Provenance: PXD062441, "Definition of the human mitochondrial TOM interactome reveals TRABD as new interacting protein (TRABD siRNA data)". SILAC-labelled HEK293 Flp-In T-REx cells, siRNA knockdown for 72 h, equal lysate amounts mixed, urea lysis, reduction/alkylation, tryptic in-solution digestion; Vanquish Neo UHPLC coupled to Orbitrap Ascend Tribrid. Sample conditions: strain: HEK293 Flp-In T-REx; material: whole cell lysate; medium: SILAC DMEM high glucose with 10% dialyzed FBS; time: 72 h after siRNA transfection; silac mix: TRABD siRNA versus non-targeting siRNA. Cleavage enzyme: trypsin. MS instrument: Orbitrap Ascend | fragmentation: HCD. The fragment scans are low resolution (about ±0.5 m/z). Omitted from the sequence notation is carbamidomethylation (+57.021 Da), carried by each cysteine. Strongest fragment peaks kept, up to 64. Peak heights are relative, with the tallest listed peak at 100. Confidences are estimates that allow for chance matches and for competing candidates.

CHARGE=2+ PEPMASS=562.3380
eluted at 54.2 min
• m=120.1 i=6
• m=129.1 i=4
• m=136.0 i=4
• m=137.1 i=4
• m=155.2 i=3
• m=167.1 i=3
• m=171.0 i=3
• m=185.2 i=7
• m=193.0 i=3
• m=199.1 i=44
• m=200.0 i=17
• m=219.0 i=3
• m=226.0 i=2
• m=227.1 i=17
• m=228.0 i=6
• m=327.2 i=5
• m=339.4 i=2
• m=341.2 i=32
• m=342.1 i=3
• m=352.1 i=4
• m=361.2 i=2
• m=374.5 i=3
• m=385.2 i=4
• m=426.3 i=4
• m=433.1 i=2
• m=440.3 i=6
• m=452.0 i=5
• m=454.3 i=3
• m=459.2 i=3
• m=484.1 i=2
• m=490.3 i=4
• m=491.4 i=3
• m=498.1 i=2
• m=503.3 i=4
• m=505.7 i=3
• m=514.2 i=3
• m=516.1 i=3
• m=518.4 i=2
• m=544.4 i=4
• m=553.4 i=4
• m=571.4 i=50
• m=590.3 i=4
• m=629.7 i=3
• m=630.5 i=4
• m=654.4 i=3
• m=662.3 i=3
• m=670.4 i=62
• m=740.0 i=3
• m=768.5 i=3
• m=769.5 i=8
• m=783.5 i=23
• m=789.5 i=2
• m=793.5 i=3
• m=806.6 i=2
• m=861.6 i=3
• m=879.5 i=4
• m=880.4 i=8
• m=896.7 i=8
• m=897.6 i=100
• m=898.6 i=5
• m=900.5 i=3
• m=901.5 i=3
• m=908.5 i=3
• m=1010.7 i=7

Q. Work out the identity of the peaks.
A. {"y1": 185.2, "a2": 199.1, "b2": 227.1, "b3": 341.2, "y3": 385.2, "a4": 426.3, "b4": 454.3, "y4": 514.2, "y5": 571.4, "y6": 670.4, "y7": 783.5, "y8-H2O": 879.5, "y8": 897.6, "y8 13C": 898.6, "y9": 1010.7}

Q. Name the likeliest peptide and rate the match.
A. LINLVGESLR(+10) - near certain, 99%

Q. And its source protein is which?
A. Large proline-rich protein BAG6 (BAG6, P46379), residues 322 to 331.

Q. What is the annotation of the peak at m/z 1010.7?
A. At m/z 1010.7 the ion is y9, which denotes the last 9 residues (INLVGESLR), charge 1+.

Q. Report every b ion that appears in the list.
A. b2, b3 and b4.